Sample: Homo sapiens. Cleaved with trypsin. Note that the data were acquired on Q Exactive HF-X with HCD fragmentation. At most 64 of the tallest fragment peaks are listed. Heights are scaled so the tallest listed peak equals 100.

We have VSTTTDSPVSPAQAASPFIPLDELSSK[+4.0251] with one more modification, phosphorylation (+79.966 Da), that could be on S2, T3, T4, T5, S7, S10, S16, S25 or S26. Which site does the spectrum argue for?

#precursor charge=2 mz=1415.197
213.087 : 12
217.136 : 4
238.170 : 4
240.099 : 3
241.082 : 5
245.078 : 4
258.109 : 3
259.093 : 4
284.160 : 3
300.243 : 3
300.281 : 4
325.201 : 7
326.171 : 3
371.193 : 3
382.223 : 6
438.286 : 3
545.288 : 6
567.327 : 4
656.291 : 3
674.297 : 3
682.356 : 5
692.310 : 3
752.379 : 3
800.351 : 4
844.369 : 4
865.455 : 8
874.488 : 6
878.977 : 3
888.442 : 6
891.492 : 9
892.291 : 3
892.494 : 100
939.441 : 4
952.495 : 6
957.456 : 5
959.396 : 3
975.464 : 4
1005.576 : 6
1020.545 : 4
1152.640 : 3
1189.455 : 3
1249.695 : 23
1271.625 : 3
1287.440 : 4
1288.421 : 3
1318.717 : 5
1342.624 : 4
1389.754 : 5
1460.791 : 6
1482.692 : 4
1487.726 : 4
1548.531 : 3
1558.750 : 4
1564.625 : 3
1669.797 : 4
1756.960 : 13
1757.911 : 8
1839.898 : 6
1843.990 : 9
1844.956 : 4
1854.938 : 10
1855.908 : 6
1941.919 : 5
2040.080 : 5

When tested against y13 at 1487.726, y14 at 1558.750 and y17 at 1854.938, the placement at S16 holds and the placement at S10 does not. S16 fits b9 at 888.442, y14 at 1558.750 and y17 at 1854.938; the alternative, S7, fails to. Localization to S16 is in line with y3 at 325.201, y8 at 892.494 and y11 at 1249.695; localization to S25 is not. Position of the modification: S16. Written out: VSTTTDSPVSPAQAAS[+79.9663]PFIPLDELSSK[+4.0251].

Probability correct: 99%
Ions assigned:
| m/z | ion |
|---|---|
| 238.17 | y2 |
| 325.20 | y3 |
| 438.29 | y4 |
| 567.33 | y5 |
| 682.36 | y6 |
| 892.49 | y8 |
| 1005.58 | y9 |
| 1152.64 | y10 |
| 1249.70 | y11 |
| 1487.73 | y13 |
| 1558.75 | y14 |
| 1854.94 | y17 |
| 692.31 | b7 |
| 888.44 | b9 |
| 975.46 | b10 |
| 1271.63 | b13 |
| 874.49 | y8-H2O |
| 1318.72 | y12-H3PO4 |
| 1389.75 | y13-H3PO4 |
| 1460.79 | y14-H3PO4 |
| 1669.80 | y15-NH3 |
| 1756.96 | y17-H3PO4 |
| 878.98 | y17-H3PO4++ |
| 1843.99 | y18-H3PO4 |
| 2040.08 | y20-H3PO4 |
| 1020.55 | y20-H3PO4++ |
| 371.19 | b4-H2O |
| 674.30 | b7-H2O |
| 957.46 | b10-H2O |
| 1482.69 | b16-H3PO4 |
| 1839.90 | b19-H3PO4 |
| 245.08 | internal DE |
| 284.16 | internal SPV |
| 326.17 | internal PLD |